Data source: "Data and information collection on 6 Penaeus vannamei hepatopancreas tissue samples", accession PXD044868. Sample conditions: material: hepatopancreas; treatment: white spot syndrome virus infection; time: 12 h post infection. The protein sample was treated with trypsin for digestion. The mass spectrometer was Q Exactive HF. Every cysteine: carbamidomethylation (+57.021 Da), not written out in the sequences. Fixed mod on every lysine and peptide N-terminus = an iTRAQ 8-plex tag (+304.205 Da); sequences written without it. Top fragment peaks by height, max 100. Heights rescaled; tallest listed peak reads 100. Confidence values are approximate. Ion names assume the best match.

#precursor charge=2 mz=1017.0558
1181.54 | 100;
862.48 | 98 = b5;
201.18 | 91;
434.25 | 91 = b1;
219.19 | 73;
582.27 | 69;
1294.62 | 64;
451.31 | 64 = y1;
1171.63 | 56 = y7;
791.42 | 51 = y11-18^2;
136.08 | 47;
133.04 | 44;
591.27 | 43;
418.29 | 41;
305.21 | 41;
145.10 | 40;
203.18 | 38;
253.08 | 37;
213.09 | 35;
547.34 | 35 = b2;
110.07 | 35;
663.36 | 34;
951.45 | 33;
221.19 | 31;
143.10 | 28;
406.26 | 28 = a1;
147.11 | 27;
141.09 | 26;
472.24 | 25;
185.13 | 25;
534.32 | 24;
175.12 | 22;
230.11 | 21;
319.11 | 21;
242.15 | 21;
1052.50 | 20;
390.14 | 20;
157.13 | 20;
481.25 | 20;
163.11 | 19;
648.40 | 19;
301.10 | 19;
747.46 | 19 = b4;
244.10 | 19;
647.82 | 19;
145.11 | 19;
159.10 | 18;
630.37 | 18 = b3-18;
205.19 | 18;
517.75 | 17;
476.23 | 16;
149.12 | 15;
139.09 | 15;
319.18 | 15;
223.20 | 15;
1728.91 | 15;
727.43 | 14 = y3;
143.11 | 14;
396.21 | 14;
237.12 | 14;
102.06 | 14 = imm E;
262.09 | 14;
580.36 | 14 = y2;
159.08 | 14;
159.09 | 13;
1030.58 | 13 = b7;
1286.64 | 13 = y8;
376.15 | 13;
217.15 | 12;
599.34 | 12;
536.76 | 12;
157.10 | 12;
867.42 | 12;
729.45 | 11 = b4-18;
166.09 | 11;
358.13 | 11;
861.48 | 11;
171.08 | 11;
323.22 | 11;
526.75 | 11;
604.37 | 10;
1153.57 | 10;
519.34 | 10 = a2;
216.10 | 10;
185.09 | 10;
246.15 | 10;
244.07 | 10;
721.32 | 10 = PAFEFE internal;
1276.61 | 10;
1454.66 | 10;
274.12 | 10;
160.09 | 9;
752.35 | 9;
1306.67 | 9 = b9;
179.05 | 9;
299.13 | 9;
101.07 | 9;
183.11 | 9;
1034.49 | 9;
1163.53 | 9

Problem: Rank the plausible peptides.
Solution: ELTVDPAFEFEK
Estimated probability: 0.99

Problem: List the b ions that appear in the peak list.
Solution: b1, b2, b4, b5, b7 and b9.

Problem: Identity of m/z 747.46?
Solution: The peak at m/z 747.46 comes from b4, that is, the first 4 residues (ELTV), charge 1+.